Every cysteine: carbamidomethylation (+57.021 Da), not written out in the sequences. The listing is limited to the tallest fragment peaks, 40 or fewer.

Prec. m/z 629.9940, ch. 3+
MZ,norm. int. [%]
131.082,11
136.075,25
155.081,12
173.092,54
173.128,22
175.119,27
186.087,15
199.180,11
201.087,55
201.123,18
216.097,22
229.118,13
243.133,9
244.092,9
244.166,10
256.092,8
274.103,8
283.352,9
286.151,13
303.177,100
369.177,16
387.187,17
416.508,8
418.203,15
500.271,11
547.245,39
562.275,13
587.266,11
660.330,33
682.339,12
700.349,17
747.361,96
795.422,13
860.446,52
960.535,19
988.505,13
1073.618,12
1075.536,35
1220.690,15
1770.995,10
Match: AELGTDLLSQLSLEDQR, firm, 99%
Mass error: +0.9 ppm | Bond coverage: 12 of 16 | Protein's organism: Dicentrarchus labrax | Measured neutral mass: 1886.960 Da | Stretches of unproven order: A1-E2, L3-D6
Fragment ions: a2 at 173.092, internal LS-CO at 173.128, y1 at 175.119, b2 at 201.087, internal LS at 201.123, internal SQ at 216.097, internal DL at 229.118, internal EL at 243.133, internal DQ at 244.092, internal GTD-H2O at 256.092, internal GTD at 274.103, y2-NH3 at 286.151, y2 at 303.177, internal LGTD at 387.187, y3 at 418.203, y4 at 547.245, b6 at 587.266, y5 at 660.330, b7-H2O at 682.339, b7 at 700.349, y6 at 747.361, b8-H2O at 795.422, y7 at 860.446, y8 at 988.505, y9 at 1075.536

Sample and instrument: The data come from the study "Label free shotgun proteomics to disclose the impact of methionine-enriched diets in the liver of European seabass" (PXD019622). The material is from Dicentrarchus labrax. Digested with trypsin. Instrument for these spectra: Q Exactive.